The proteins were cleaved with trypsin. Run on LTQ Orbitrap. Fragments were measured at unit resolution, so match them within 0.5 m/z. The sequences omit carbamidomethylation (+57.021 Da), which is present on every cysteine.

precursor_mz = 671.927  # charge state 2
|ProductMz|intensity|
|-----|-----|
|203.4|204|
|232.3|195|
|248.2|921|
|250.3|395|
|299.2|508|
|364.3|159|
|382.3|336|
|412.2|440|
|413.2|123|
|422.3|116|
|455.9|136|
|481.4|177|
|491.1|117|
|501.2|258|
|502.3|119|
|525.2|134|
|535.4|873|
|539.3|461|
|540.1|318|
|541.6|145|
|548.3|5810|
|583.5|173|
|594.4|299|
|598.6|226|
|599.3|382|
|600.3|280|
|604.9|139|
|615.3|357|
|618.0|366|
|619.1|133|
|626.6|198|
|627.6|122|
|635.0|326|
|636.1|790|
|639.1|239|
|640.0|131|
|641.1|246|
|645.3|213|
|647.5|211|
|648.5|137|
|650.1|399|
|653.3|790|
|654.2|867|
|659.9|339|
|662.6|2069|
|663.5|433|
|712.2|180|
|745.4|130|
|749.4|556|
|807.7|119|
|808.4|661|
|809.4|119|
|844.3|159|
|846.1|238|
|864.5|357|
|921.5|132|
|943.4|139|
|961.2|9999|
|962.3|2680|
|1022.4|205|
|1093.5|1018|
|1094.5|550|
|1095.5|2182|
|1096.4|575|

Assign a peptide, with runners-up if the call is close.
  LK(+6)K(+6)PDVDITAPK(+6), 99%

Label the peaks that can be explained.
961.2 y9, 548.3 y10(2+), 962.3 y9 isotope, 1095.5 y10, 662.6 prec-18(2+), 1093.5 b10, 248.2 b2, 535.4 y5, 808.4 b7, 1096.4 y10 isotope, 749.4 y7, 1094.5 b10 isotope, 250.3 y2, 864.5 y8, 615.3 y11(2+), 382.3 b3, 594.4 b5, 1022.4 b9, 809.4 b7 isotope

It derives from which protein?
AHNAK nucleoprotein (Ahnak, E9Q616), residues 3101 to 3112.

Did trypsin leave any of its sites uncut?
No, none.